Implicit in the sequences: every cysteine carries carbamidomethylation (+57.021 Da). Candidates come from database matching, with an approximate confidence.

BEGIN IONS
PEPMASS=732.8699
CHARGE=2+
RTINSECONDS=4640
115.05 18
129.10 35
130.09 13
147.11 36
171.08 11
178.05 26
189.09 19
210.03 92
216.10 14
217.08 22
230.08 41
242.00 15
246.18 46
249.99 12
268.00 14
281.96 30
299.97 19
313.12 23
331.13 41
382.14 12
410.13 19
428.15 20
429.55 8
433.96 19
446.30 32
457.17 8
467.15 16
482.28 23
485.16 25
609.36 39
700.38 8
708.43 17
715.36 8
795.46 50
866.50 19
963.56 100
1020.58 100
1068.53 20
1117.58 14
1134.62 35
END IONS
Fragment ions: 147.11 y1, 246.18 y2, 446.30 y4, 609.36 y5, 708.43 y6, 795.46 y7, 866.50 y8, 963.56 y9, 482.28 y9(2+), 1020.58 y10, 1134.62 y11, 115.05 b2, 230.08 b3, 331.13 b4, 129.10 y1-18, 130.09 y1-17, 1117.58 y11-17, 313.12 b4-18, 428.15 b5-17, 485.16 b6-17, 189.09 int DT-28, 216.10 int TN, 217.08 int DT
Ranked matches: {"GGDTNGPASVYSIVK": "99%"}
Modifications: none | Precursor error: -0.3 ppm | Intensity explained: 70% | Cleavages seen: 12 of 14 | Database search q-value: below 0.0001 | Measured neutral mass: 1463.725 Da | Residues the ladder does not order: S12-I13

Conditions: The proteins had been digested by trypsin. Note that the instrument was Q Exactive.